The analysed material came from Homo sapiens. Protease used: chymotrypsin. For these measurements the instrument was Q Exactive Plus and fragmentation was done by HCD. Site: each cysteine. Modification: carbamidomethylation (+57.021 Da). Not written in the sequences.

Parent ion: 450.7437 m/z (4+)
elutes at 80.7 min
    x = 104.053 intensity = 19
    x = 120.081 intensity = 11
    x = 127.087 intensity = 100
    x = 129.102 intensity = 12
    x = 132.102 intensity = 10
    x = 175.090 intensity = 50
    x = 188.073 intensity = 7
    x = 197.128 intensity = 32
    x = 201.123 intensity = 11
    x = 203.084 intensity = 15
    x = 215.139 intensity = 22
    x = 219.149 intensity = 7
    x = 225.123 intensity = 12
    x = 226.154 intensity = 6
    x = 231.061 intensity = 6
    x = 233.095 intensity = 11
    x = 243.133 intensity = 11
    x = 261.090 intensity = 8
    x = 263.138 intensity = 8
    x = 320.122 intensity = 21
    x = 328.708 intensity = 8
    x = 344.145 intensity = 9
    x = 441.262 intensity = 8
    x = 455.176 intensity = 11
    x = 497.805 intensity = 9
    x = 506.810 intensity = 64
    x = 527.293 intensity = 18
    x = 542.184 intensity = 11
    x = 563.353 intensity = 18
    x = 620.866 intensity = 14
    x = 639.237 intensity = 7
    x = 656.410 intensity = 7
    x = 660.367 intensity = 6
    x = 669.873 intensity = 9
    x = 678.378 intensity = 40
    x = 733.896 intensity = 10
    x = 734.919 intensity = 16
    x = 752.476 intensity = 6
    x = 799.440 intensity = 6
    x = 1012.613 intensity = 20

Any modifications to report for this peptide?
No, none to report.

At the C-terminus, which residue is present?
L/I = leucine or isoleucine.

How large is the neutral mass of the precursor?
By the relation M = (m/z − 1.00728) × 4, M is 1798.946 Da.

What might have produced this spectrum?
AMELDDLPKERLKEL
Est. probability: 99%

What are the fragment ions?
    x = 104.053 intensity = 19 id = imm. M
    x = 120.081 intensity = 11 id = ?
    x = 127.087 intensity = 100 id = ?
    x = 129.102 intensity = 12 id = ?
    x = 132.102 intensity = 10 id = y1+
    x = 175.090 intensity = 50 id = a2+
    x = 188.073 intensity = 7 id = ?
    x = 197.128 intensity = 32 id = ?
    x = 201.123 intensity = 11 id = ?
    x = 203.084 intensity = 15 id = b2+
    x = 215.139 intensity = 22 id = ?
    x = 219.149 intensity = 7 id = ?
    x = 225.123 intensity = 12 id = ?
    x = 226.154 intensity = 6 id = internal PK
    x = 231.061 intensity = 6 id = internal DD
    x = 233.095 intensity = 11 id = internal ME-CO
    x = 243.133 intensity = 11 id = y2-H2O+
    x = 261.090 intensity = 8 id = internal ME
    x = 263.138 intensity = 8 id = ?
    x = 320.122 intensity = 21 id = ?
    x = 328.708 intensity = 8 id = ?
    x = 344.145 intensity = 9 id = internal LDD
    x = 441.262 intensity = 8 id = ?
    x = 455.176 intensity = 11 id = ?
    x = 497.805 intensity = 9 id = y8-H2O++
    x = 506.810 intensity = 64 id = y8++
    x = 527.293 intensity = 18 id = ?
    x = 542.184 intensity = 11 id = ?
    x = 563.353 intensity = 18 id = y9++
    x = 620.866 intensity = 14 id = y10++
    x = 639.237 intensity = 7 id = ?
    x = 656.410 intensity = 7 id = ?
    x = 660.367 intensity = 6 id = ?
    x = 669.873 intensity = 9 id = ?
    x = 678.378 intensity = 40 id = y11++
    x = 733.896 intensity = 10 id = ?
    x = 734.919 intensity = 16 id = y12++
    x = 752.476 intensity = 6 id = internal PKERLK
    x = 799.440 intensity = 6 id = y13++
    x = 1012.613 intensity = 20 id = y8+